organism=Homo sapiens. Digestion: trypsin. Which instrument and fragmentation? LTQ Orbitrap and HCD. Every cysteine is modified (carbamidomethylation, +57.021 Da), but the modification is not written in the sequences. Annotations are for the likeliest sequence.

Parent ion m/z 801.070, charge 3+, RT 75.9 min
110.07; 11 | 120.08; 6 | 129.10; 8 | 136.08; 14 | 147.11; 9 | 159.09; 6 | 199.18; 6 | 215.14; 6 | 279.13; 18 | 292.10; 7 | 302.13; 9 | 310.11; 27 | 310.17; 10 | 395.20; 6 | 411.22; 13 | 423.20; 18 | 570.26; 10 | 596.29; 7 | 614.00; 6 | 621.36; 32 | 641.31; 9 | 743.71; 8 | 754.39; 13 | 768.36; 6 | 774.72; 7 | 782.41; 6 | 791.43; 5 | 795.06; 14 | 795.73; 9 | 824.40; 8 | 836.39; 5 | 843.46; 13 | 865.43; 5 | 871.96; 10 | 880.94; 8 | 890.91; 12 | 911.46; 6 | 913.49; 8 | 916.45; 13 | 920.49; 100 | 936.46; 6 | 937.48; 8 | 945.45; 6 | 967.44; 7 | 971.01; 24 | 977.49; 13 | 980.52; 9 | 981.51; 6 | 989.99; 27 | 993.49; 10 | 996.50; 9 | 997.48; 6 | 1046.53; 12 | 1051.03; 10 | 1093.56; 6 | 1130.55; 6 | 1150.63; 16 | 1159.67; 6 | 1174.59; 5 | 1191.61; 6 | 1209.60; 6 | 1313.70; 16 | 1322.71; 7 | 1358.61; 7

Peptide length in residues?
Peptide length = 21 residues.

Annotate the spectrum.
147.11  y1
310.17  y2
411.22  y3
621.36  y5
865.43  y7
993.49  y8
1130.55  y9
824.40  y14^2+
880.94  y15^2+
916.45  y16^2+
989.99  y17^2+
1046.53  y18^2+
743.71  y19^3+
310.11  b3
423.20  b4
570.26  b5
641.31  b6
754.39  b7
890.91  b16^2+
129.10  y1-18
292.10  b3-18
395.20  a4
795.06  prec-18^3+
215.14  int. IT
110.07  imm H
120.08  imm F
136.08  imm Y

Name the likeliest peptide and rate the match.
GDHLFALLSSETHQEDPITYK
How sure: 90%